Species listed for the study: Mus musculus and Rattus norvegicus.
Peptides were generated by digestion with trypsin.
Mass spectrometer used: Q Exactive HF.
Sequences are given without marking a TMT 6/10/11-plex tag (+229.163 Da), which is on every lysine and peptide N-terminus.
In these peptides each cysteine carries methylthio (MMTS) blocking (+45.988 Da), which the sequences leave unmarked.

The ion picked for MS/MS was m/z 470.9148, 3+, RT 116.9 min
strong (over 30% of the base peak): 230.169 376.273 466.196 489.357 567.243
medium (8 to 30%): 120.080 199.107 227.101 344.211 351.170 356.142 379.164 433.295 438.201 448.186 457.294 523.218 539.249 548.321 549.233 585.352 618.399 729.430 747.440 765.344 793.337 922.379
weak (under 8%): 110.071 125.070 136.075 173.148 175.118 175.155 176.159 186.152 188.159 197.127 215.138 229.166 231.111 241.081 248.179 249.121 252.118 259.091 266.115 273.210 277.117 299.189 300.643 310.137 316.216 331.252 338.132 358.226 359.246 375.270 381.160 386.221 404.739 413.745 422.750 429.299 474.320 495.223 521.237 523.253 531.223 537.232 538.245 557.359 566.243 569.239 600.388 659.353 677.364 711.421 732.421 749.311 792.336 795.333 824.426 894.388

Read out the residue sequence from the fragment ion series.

The precursor's neutral mass is 1409.723 Da, given m/z 470.9148 and charge 3+.

y series | from C-terminus | start H2O + H+ (19.018):
y1 376.273: +357.255 = K(+229.16)
y2 489.357: +113.084 = L/I
y3 618.399: +129.042 = E
y4 747.440: +129.041 = E
MH+ - last y ion: 663.29 = a gap (residues unknown)

b ladder, starting at 1.007 for a proton, read from the N-terminus:
b1 379.164: +378.157 = C(+45.99) with the terminal +229.16
b2 466.196: +87.032 = S
b3 567.243: +101.047 = T
b5 793.337: +226.094 = possibly E + P
b6 922.379: +129.042 = E
Mass difference, last b ion to MH+ minus H2O: 470.34 = possibly K(+229.16) + L/I

Given the precursor mass, the b ion at 567.243 and the y ion at 747.440 break bonds that are 97.05 apart: P

The peptide CSTPEEIK is the match, with a theoretical mass of 1409.730 Da. The steps do not tell L from I, so the letters chosen there are not shown by the ladders.

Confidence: 99%
Peaks accounted for: 199.11 -> internal-TP, 227.10 -> internal-PE, 230.17 -> intact tag, 241.08 -> internal-EE-H2O, 259.09 -> internal-EE, 338.13 -> internal-PEE-H2O, 351.17 -> a1, 356.14 -> internal-PEE, 359.25 -> y1-NH3, 376.27 -> y1, 379.16 -> b1, 413.75 -> y5-H2O^2, 422.75 -> y5^2, 438.20 -> a2, 448.19 -> b2-H2O, 466.20 -> b2, 489.36 -> y2, 539.25 -> a3, 549.23 -> b3-H2O, 567.24 -> b3, 600.39 -> y3-H2O, 618.40 -> y3, 729.43 -> y4-H2O, 747.44 -> y4, 765.34 -> a5, 793.34 -> b5, 894.39 -> a6, 922.38 -> b6